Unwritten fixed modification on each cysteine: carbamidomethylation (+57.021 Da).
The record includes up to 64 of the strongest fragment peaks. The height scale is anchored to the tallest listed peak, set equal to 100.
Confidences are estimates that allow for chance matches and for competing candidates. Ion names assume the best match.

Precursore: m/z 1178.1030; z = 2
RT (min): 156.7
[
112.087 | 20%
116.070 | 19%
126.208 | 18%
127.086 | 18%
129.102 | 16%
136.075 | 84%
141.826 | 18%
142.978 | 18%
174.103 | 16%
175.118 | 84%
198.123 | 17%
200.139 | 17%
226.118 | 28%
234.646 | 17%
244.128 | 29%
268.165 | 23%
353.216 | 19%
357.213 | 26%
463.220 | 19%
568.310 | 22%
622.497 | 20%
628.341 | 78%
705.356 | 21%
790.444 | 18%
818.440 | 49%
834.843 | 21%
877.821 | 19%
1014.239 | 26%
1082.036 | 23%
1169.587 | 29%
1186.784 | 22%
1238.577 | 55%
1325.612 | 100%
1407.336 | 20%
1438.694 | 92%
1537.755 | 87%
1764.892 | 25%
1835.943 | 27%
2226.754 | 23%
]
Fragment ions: 112.087 [immonium R-17]; 136.075 [immonium Y]; 175.118 [y1]; 226.118 [b2-18]; 244.128 [b2]; 268.165 [int PGI]; 357.213 [b3]; 463.220 [int DLYA]; 628.341 [y6]; 705.356 [b6]; 790.444 [a7]; 818.440 [b7]; 1082.036 [b21-18^2+]; 1169.587 [prec-17^2+]; 1238.577 [y12]; 1325.612 [y13]; 1438.694 [y14]; 1537.755 [y15]; 1764.892 [y17]; 1835.943 [y18]
Putative peptide: KDLYANIVLSGGTTMYPGIADR
Conf.: 99%
Monoisotopic mass: 2354.1940 Da | Bond coverage: 11 of 21 | Organism: Brugia malayi

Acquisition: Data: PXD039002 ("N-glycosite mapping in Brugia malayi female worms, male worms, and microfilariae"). The sample is from Brugia malayi. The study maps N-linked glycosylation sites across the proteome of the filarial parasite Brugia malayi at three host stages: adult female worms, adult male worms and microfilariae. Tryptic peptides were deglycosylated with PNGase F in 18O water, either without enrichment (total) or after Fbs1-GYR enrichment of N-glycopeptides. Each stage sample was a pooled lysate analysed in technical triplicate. The sample: material: whole worms; time: adult male; treatment: PNGase F deglycosylation in 18O water; extract: total tryptic peptides (no enrichment). Proteins were digested with trypsin. What were the spectra measured on? Q Exactive.